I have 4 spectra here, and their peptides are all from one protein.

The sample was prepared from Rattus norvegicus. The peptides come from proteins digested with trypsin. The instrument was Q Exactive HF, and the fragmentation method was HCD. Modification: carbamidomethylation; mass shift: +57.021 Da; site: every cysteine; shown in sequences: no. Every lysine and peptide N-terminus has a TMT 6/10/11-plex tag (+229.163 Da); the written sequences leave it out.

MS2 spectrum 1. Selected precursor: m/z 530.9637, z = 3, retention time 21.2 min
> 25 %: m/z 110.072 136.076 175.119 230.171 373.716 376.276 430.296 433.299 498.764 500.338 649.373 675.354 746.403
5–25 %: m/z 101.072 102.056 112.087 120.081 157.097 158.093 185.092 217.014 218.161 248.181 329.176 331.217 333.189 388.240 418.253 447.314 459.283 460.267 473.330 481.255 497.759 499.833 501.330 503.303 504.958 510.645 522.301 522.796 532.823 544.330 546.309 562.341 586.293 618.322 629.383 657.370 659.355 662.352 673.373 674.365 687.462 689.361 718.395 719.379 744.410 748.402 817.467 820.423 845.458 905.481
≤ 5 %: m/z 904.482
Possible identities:
  TGASEAVPSEGK - 0.99
Identified fragments: b5 = 675.35, cleaved tag = 230.17, y1 = 376.28, y4 = 649.37, y5^2 = 373.72, y2 = 433.30, y3 = 562.34, b7 = 845.46, E immonium = 102.06, b1 = 331.22, a7 = 817.47, y3-18 = 544.33, b4 = 546.31, b3 = 459.28, b2 = 388.24

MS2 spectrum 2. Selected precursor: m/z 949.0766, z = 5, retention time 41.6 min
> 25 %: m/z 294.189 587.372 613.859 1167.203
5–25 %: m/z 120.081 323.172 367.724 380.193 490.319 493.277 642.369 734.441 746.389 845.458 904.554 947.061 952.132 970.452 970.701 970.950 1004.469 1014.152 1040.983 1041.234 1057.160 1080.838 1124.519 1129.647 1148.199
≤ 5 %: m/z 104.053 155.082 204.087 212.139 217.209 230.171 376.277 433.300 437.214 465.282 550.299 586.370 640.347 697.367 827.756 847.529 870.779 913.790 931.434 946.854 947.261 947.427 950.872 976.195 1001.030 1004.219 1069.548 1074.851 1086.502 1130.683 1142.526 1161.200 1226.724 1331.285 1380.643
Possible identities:
  TGASEAVPSEGKGELEHSQQEEDGEEAM[+15.9949]AGPPQGLFPGGK - 0.90
Identified fragments: y4 = 587.37, y10^2 = 613.86, y4^2 = 294.19, y5 = 734.44, b27^3 = 1080.84, y3 = 490.32, y5^2 = 367.72, int LEH = 380.19, b7 = 845.46, b26^3 = 1057.16, b23^3 = 952.13, y11^2 = 642.37, int PPQ = 323.17, y7 = 904.55, y9 = 1129.65, b25^3 = 1014.15, F immonium = 120.08, b6 = 746.39, int PPQGL = 493.28, y2 = 433.30, b22^3 = 913.79, b17^2 = 1069.55, int PPQGLF = 640.35, b16^2 = 1001.03, int GP = 155.08, y6 = 847.53, b21^3 = 870.78, b20^3 = 827.76, M immonium = 104.05, y1 = 376.28, cleaved tag = 230.17, y10 = 1226.72

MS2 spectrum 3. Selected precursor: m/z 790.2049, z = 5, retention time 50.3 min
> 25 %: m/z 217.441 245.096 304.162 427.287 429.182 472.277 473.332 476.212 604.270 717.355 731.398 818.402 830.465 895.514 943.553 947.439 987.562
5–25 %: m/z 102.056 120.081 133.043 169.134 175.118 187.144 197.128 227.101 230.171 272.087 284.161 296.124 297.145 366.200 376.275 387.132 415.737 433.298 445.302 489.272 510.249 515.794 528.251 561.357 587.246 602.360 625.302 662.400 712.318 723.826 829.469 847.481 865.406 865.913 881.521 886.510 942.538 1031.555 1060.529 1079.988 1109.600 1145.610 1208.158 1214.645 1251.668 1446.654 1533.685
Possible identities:
  CVLEVISDSLSKPSPM[+15.9949]PVSPECLETLQGDER - 0.99
Identified fragments: b5 = 830.47, b4 = 731.40, y5 = 604.27, b12^2 = 895.51, y7 = 818.40, y4 = 476.21, y2 = 304.16, b14^2 = 987.56, y8 = 947.44, int SK-18 = 427.29, y6 = 717.36, int PM[+15.9949] = 245.10, int PSPM[+15.9949] = 429.18, b6 = 943.55, cleaved tag = 230.17, b12-18^2 = 886.51, b16^2 = 1109.60, y12 = 1446.65, y5-17 = 587.25, y13 = 1533.69, int PV-28 = 169.13, int PEC = 387.13, b3 = 602.36, C(cam) immonium = 133.04, y1 = 175.12, int PVS = 284.16, b2 = 489.27, y15^2 isotope = 865.91, y12^2 = 723.83, y9 = 1060.53, b9-18 = 1214.65, int PE = 227.10, int SK = 445.30, E immonium = 102.06, int PSPM[+15.9949]PV = 625.30, y15^2 = 865.41, b8 = 1145.61, int PV = 197.13, int PM[+15.9949]PVS = 528.25

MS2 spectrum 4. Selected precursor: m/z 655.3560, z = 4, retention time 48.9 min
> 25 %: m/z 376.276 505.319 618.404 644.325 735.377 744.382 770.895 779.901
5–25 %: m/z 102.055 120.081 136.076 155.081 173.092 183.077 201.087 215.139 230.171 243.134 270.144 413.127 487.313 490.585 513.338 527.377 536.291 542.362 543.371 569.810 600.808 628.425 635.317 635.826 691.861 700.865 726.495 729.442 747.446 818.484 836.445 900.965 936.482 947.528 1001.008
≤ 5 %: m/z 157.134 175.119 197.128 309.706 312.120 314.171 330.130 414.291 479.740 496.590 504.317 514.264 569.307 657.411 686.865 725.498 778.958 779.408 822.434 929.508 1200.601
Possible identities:
  RAEDQELESLSAIEAELEK - 0.99
Identified fragments: y2 = 505.32, y1 = 376.28, b11-18^2 = 735.38, b12^2 = 779.90, b12-18^2 = 770.90, y3 = 618.40, b11^2 = 744.38, b9^2 = 644.33, y4 = 747.45, b8^2 = 600.81, y5 = 818.48, b14^2 = 900.97, b10^2 = 700.87, E immonium = 102.06, b13^2 = 836.45, cleaved tag = 230.17, int AE = 201.09, int EL = 243.13, b9-18^2 = 635.32, b10-18^2 = 691.86, y2-18 = 487.31, y6 = 947.53, b16^2 = 1001.01, b15^2 = 936.48, int EL-28 = 215.14, int AE-28 = 173.09, b7^2 = 536.29, int AE-18 = 183.08, y4-18 = 729.44, b6^2 = 479.74, int EAE-18 = 312.12, int AIE = 314.17, y6-18 = 929.51, int EAE = 330.13, y3^2 = 309.71, b8 = 1200.60

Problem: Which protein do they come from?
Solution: Chromogranin-A (Chga, P10354).

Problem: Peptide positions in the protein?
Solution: CVLEVISDSLSKPSPMPVSPECLETLQGDER (35-65), TGASEAVPSEGK (295-306), TGASEAVPSEGKGELEHSQQEEDGEEAMAGPPQGLFPGGK (295-334), RAEDQELESLSAIEAELEK (437-455).

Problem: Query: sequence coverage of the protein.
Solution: 90 of 466 residues (19%).